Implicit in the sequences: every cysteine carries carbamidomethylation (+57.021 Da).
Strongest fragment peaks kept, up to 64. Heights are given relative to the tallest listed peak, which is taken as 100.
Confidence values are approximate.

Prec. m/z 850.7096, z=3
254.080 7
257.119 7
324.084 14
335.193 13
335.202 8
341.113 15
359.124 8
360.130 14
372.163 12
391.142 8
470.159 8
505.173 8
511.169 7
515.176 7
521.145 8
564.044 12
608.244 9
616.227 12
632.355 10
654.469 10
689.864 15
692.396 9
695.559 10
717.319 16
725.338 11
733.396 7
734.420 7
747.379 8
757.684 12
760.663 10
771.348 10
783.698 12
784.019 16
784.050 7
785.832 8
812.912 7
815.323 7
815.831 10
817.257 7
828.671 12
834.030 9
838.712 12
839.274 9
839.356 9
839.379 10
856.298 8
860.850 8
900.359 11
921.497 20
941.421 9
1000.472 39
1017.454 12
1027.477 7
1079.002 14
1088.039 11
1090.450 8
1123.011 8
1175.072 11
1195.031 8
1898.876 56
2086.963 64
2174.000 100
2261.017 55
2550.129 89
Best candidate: DSSSSSTCNMDTEKVSTTPTVSTK - 99%
Modified residues: only the fixed ones
Formula: C99H168N28O46S2
Monoisotopic mass: 2549.1109 Da
Error: -1.5 ppm
Backbone bonds with an ion: 12 of 23
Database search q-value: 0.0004
Species: Chlamydomonas reinhardtii
Precursor neutral mass: 2549.107 Da
Stretches of unproven order: D1-S3, C8-N9, T12-V15, S16-T17, P19-V21, S22-K24
Fragment matches:
m/z 335.193: y3
m/z 632.355: y6
m/z 733.396: y7
m/z 921.497: y9
m/z 689.864: y13²⁺
m/z 747.379: y14²⁺
m/z 812.912: y15²⁺
m/z 1898.876: y17
m/z 1000.472: y18²⁺
m/z 2086.963: y19
m/z 2174.000: y20
m/z 2261.017: y21
m/z 815.323: b15²⁺
m/z 941.421: y17-NH3²⁺
m/z 1079.002: y20-NH3²⁺
m/z 359.124: b4-H2O
m/z 900.359: b17-H2O²⁺
m/z 2550.129: prec
m/z 521.145: internal-CNMD
m/z 815.831: b15²⁺+i

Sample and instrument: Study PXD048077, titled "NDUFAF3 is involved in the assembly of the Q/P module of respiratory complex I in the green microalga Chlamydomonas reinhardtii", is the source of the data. The analysed material came from Chlamydomonas reinhardtii. The sample: material: purified mitochondria; extract: immunoprecipitation eluate. Protease for the digest: trypsin. Spectra were acquired on Q Exactive.